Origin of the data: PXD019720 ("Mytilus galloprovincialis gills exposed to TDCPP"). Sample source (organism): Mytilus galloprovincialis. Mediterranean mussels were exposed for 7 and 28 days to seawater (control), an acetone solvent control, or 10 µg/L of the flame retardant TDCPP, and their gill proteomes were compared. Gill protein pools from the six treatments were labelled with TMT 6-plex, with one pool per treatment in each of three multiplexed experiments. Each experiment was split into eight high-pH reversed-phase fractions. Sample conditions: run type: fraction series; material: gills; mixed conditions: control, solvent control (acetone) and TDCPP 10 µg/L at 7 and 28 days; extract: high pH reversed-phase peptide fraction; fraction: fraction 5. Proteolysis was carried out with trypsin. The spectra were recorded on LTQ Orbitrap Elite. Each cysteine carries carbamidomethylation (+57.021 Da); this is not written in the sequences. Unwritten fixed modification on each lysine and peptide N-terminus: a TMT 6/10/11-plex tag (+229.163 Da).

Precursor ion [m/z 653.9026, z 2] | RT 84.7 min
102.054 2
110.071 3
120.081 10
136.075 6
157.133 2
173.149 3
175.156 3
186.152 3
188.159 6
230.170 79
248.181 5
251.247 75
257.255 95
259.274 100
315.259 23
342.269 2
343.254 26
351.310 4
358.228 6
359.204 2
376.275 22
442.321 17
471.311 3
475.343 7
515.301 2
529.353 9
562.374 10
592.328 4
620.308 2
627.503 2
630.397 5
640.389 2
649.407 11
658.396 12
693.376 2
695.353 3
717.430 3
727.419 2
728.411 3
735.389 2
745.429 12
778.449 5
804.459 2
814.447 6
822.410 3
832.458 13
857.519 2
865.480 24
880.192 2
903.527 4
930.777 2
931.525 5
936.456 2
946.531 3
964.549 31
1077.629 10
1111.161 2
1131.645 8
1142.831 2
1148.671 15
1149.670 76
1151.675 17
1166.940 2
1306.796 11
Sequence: IVSESSVK
Chance of being right: 99%
Formula: C52[13C]8H105N11[15N]2O18
Precursor error: -0.2 ppm
Matched intensity: 41%
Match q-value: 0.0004
Protein's organism: Mytilus galloprovincialis
Observed mass: 1305.791 Da
Residues the ladder does not order: none
What each peak is: imm E 102.054, whole tag 230.170, a1 315.259, b1 343.254, y1 376.275, b2 442.321, y2 475.343, b3 529.353, y3 562.374, a4 630.397, b4-H2O 640.389, y4 649.407, b4 658.396, a5 717.430, b5-H2O 727.419, b5 745.429, y5 778.449, a6 804.459, b6-H2O 814.447, b6 832.458, y6 865.480, a7 903.527, b7 931.525, y7-H2O 946.531, y7 964.549, prec 1306.796